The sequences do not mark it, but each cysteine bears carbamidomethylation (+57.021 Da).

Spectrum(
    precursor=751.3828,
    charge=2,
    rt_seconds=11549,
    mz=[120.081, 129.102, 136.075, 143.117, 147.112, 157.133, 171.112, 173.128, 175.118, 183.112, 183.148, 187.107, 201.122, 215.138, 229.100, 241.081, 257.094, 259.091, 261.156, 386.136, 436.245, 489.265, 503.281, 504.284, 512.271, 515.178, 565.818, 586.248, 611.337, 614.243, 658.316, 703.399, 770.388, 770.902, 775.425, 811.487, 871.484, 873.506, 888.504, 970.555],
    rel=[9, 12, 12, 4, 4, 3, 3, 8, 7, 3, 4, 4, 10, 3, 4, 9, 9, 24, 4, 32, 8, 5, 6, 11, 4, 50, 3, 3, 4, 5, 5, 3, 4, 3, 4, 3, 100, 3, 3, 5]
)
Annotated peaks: y1 +K = 147.11; y2 +N = 261.16; y4 +EV = 489.27; y6 +TI = 703.40; y8 +PA = 871.48; y8 2+ = 436.25; y9 +V = 970.56; y1-H2O = 129.10; PATIE internal = 512.27; PATIEV internal = 611.34
Proposed peptide: CLEEVPATIEVNK
Reliability: almost certain, 99%
Modified residues: only the fixed ones; Precursor error: +1.1 ppm; Intensity explained: 37%; Order taken from the database: C1-E4, P6-A7, T8-I9, E10-V11

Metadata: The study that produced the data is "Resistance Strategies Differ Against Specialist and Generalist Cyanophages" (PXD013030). Experimental condition: organism: Synechococcus; treatment: cyanophage infection. Proteolysis: trypsin. The peptide ions were fragmented by HCD; the mass spectrometer was Q Exactive.